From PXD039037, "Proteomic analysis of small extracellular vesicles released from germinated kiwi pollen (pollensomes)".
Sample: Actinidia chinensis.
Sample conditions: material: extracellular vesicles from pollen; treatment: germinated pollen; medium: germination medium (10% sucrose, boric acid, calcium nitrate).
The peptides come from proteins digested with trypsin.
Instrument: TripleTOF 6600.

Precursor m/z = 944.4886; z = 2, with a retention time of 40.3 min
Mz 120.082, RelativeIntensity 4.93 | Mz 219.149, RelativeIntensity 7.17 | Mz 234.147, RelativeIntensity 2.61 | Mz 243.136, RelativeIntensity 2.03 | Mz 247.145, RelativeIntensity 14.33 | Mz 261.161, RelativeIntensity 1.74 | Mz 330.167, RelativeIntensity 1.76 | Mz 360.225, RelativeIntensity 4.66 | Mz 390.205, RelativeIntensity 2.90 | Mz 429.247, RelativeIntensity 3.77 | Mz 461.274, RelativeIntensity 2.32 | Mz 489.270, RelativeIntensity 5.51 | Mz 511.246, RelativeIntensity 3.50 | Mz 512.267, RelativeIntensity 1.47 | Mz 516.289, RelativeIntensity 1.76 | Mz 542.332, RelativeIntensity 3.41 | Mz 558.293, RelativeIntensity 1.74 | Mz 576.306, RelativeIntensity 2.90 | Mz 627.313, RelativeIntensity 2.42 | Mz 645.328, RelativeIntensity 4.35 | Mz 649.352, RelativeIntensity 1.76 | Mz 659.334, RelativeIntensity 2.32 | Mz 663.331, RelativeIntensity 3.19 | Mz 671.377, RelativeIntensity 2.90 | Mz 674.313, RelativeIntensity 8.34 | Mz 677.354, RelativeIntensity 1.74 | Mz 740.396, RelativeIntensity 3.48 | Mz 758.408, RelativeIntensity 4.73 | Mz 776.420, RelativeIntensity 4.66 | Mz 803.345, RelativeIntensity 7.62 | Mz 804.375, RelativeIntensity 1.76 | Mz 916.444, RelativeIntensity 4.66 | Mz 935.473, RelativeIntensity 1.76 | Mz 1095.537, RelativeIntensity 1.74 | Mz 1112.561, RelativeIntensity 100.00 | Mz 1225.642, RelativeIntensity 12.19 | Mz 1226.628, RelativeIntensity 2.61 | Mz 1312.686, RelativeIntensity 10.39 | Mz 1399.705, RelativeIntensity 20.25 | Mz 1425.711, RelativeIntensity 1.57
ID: VFLESSLPVIEYYNSK
Match probability: 99%
Calculated mass: 1886.9666 Da
Precursor error: -2.1 ppm
Protein: adenylate kinase (CEY00_Acc17174, A0A2R6QL16)
Residues: 163-178
Organism: Actinidia chinensis
Order not shown by the fragments: V1-F2, P8-V9, Y13-N14, S15-K16
Peak assignments: y2 = 234.147 | y4 = 511.246 | y5 = 674.313 | y6 = 803.345 | y7 = 916.444 | y9 = 1112.561 | y10 = 1225.642 | y11 = 1312.686 | y12 = 1399.705 | b2 = 247.145 | b3 = 360.225 | b4 = 489.270 | b5 = 576.306 | b6 = 663.331 | b7 = 776.420 | y9-NH3 = 1095.537 | b5-H2O = 558.293 | b6-H2O = 645.328 | b7-H2O = 758.408 | a2 = 219.149 | a4 = 461.274 | p-H2O++ = 935.473 | internal-LE = 243.136 | internal-FL = 261.161 | internal-LES = 330.167 | imm. F = 120.082